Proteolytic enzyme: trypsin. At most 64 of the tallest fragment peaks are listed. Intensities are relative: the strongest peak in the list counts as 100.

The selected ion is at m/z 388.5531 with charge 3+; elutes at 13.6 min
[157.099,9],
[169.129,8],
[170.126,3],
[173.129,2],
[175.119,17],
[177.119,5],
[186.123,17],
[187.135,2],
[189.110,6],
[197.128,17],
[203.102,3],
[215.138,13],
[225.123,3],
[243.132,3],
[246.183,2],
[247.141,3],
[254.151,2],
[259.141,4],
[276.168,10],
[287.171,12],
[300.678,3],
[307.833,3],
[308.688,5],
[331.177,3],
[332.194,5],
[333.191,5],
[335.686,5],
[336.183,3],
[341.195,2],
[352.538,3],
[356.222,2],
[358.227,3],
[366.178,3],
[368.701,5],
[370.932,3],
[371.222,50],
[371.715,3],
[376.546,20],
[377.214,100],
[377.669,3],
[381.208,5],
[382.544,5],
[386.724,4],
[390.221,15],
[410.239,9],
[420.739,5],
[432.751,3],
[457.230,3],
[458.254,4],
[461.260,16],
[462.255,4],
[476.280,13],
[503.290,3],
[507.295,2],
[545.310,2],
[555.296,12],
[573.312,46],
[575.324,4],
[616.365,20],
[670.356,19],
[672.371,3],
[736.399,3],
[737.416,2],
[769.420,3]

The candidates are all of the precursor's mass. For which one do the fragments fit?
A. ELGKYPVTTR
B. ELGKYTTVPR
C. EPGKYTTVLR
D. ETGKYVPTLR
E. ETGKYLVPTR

ELGKYPVTTR, choice A.

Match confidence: very strong
Annotated peaks:
175.12	y1
186.12	int(GK)
189.11	y3^2
197.13	int(PV)
203.10	int(TT)
215.14	a2
225.12	b2-H2O
243.13	b2
259.14	y2-NH3
276.17	y2
287.17	y5^2
335.69	b6-H2O^2
368.70	y6^2
377.21	y3
382.54	prec-H2O^3
410.24	b4-H2O
432.75	y7^2
461.26	y8^2
476.28	y4
670.36	b6-H2O
736.40	y6
769.42	b7-H2O